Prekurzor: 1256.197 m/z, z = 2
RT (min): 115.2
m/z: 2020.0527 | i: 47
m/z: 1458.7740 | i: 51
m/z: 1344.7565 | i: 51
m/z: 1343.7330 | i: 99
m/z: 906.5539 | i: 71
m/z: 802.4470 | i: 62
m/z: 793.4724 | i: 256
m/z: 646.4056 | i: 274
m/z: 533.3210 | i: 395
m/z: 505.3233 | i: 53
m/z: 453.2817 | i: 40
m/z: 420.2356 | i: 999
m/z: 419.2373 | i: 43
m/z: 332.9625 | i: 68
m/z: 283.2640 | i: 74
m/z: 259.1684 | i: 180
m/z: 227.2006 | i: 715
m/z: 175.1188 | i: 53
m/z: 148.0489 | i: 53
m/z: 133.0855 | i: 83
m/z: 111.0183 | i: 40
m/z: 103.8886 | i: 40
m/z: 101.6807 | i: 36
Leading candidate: [+304.2054]-DILFLFDGSANLVGQFPVVR
ID confidence: 90%
Modified residues: an iTRAQ 8-plex tag on the N-terminus; Molecular formula: C111[13C]7H183N28[15N]O31; Cleavages seen: 9 of 19; Protein match: Collagen alpha-3(VI) chain (COL6A3, P12111); Position in protein: 837-856; Order not fixed by the main ion series: G8-V13, G14-V19
Ions assigned: y1 = 175.1188, b1 = 420.2356, y4-17 = 453.2817, a2 = 505.3233, b2 = 533.3210, b3 = 646.4056, b4 = 793.4724, y7 = 802.4470, b5 = 906.5539, y13 = 1343.7330, y14 = 1458.7740

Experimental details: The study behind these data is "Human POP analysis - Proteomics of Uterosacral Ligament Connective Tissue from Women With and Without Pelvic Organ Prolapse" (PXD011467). The sample was prepared from Homo sapiens. Sample details: material: uterosacral ligament connective tissue. Digestion of the proteins employed trypsin. Measurements were performed with Q Exactive as the instrument.